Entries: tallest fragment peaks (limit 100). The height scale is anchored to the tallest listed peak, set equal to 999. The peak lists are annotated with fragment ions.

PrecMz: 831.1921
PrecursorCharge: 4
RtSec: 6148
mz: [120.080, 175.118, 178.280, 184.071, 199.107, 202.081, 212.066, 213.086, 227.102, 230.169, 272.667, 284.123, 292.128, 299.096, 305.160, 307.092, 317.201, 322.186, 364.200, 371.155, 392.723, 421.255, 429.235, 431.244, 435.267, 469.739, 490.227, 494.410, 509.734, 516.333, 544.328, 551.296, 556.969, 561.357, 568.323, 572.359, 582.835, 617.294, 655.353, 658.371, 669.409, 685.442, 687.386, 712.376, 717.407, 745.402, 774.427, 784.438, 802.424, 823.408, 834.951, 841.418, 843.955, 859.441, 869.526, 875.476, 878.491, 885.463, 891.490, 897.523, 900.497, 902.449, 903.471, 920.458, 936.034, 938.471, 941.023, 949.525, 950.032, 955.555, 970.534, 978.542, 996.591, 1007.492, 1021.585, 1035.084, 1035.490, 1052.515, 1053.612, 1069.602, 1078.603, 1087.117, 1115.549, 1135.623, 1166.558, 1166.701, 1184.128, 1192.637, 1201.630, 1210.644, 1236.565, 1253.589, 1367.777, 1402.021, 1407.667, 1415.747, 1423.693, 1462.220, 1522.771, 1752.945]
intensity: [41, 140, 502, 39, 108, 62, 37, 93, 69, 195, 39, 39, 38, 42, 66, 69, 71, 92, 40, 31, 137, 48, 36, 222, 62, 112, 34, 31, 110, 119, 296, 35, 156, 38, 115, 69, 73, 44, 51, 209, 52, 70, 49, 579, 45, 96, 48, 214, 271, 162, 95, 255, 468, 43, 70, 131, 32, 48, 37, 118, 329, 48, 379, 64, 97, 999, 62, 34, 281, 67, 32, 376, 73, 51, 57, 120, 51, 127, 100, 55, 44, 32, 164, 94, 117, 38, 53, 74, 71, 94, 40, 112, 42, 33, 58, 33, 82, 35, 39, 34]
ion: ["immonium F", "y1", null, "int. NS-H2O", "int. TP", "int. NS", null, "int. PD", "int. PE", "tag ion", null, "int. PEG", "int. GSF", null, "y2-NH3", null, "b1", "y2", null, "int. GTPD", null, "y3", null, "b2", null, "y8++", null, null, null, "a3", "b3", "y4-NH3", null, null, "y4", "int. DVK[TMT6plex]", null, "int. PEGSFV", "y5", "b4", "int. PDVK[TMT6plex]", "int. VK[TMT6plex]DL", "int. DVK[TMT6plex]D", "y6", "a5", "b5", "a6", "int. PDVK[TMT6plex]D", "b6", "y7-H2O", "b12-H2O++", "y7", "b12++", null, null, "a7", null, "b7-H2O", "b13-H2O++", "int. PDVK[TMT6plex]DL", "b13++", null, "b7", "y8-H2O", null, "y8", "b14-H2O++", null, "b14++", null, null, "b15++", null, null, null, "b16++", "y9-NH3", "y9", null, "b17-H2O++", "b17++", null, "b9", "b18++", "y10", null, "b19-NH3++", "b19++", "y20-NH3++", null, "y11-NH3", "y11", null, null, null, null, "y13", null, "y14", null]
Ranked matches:
* [TMT6plex]-SNINSGTPDVK[TMT6plex]DLVGLSNNPEGSFVFR (very high)
Mass error: -0.4 ppm
Backbone bonds with an ion: 23 of 26
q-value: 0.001

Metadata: The study's record names Canis lupus familiaris and Angiostrongylus vasorum. The sample: material: serum; health: healthy; tmt channels: Angiostrongylus vasorum ESP-treated and PBS control, 5 dogs each; extract: post-polymer N-terminal peptides (TAILS). Cleaved with trypsin. Instrument and fragmentation method: Orbitrap Fusion Lumos, HCD.